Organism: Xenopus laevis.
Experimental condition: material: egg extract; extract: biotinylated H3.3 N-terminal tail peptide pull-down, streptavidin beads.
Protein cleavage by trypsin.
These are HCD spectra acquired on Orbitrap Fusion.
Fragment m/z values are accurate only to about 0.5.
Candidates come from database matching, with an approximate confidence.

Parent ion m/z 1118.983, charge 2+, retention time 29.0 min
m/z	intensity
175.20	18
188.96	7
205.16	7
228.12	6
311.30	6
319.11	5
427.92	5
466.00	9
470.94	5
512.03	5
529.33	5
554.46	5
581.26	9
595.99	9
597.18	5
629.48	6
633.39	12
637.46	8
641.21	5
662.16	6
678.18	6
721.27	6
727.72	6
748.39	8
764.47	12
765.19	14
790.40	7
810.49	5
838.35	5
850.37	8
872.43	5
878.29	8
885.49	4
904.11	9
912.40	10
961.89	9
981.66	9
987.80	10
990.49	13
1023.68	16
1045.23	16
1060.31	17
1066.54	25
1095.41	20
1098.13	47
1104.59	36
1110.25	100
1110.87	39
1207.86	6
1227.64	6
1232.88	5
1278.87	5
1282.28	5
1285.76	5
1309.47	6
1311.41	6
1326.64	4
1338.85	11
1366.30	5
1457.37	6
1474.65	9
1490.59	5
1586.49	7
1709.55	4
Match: SGGGGGRFSSCGGGGGSFGAGGGFGSR
Confidence in the match: very likely, 90%
Modified residues: none; Elemental formula: C90H133N33O33S; Monoisotopic mass: 2235.9464 Da; Matched intensity: 42%; Backbone bonds with an ion: 11 of 26; Source protein: Keratin, type II cytoskeletal 1 (KRT1, P04264); Residues: 39-65; Measured neutral mass: 2235.951 Da
Fragment assignments: 175.20 y1; 319.11 y3; 466.00 y4; 512.03 b7-NH3; 529.33 b7; 637.46 y7; 748.39 y9-NH3; 765.19 y9; 850.37 b10; 912.40 y10; 961.89 y22++; 1066.54 y26-H2O++; 1095.41 y13-H2O; 1110.25 prec-H2O++; 1110.87 prec-NH3++; 1227.64 y15; 1474.65 y18